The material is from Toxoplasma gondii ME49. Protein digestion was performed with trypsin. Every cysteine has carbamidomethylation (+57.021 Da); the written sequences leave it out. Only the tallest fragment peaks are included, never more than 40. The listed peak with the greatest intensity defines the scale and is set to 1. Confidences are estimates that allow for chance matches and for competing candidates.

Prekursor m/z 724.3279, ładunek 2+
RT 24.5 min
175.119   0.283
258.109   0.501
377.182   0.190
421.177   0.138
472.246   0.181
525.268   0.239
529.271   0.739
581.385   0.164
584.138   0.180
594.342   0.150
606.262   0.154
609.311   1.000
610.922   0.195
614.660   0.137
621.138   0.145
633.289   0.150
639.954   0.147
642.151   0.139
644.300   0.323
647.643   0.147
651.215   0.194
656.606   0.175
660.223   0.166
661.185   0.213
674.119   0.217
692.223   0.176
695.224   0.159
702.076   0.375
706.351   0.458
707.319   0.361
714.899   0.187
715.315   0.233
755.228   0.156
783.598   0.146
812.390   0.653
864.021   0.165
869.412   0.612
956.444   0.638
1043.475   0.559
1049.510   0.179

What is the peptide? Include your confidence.
AADFSSGPAN[Deamidated]GPEAR
Confidence in the match: 99%

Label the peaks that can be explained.
529.271 -> y5; 812.390 -> y8; 956.444 -> y10; 869.412 -> y9; 1043.475 -> y11; 258.109 -> b3; 644.300 -> y6; 175.119 -> y1; 715.315 -> parent-H2O++

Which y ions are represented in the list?
y1, y5, y6, y8, y9, y10 and y11.

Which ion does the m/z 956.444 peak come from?
m/z 956.444 is due to y10, that is, the last 10 residues (SGPANGPEAR), charge 1+.

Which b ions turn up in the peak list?
b3.